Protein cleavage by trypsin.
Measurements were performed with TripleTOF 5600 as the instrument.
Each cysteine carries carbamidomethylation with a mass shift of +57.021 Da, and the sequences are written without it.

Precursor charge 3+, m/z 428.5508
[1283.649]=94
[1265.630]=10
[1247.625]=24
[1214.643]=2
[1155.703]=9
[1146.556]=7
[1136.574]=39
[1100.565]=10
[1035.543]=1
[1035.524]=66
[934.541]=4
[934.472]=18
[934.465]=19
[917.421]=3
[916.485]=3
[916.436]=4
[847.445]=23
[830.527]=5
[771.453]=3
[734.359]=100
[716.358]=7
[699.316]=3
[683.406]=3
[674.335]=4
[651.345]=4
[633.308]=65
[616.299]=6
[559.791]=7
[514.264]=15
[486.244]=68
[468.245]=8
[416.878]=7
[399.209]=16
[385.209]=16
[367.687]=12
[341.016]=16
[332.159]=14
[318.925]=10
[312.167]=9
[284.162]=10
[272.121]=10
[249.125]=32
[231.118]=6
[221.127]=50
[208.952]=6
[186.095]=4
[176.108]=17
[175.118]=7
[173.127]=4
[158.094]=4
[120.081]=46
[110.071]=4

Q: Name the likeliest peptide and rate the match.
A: FTTSITFSSHR
Match confidence: 0.99
Also possible: nothing close

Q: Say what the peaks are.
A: 175.118 = y1 | 399.209 = y3 | 486.244 = y4 | 633.308 = y5 | 734.359 = y6 | 367.687 = y6++ | 847.445 = y7 | 934.472 = y8 | 1035.524 = y9 | 1136.574 = y10 | 249.125 = b2 | 651.345 = b6 | 158.094 = y1-NH3 | 716.358 = y6-H2O | 559.791 = y10-H2O++ | 332.159 = b3-H2O | 221.127 = a2 | 1283.649 = precursor | 110.071 = imm H | 120.081 = imm F

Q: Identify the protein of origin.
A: ALMS1 centrosome and basal body associated protein (ALMS1, A0A4X1W1T2), residues 2892 to 2902.

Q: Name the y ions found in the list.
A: y1, y3, y4, y5, y6, y7, y8, y9 and y10.